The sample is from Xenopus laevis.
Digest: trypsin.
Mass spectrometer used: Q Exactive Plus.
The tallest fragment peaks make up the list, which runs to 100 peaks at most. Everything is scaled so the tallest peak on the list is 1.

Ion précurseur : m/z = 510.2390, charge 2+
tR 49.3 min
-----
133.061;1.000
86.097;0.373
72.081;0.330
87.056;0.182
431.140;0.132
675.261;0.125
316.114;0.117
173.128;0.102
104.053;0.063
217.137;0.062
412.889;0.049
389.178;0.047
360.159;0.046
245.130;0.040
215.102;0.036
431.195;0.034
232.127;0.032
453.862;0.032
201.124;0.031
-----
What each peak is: 133.06 = y1 +N; 232.13 = y2 +V; 245.13 = b2 +ML; 360.16 = b3 +D; 431.20 = b4 +A; 675.26 = b6 +ED; 215.10 = y2-NH3; 217.14 = a2; 316.11 = internal DAE; 431.14 = internal DAED; 72.08 = imm(V); 86.10 = imm(L/I); 87.06 = imm(N); 104.05 = imm(M)
Top hit: MLDAEDIVN
Match confidence: 99%
Modifications: none
Formula: C42H70N10O17S
Matched intensity: 91%
Cleavages seen: 6 of 8
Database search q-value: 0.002
Specificity: one end was not made by the enzyme
Residues whose order the peaks leave open: M1-L2, E5-D6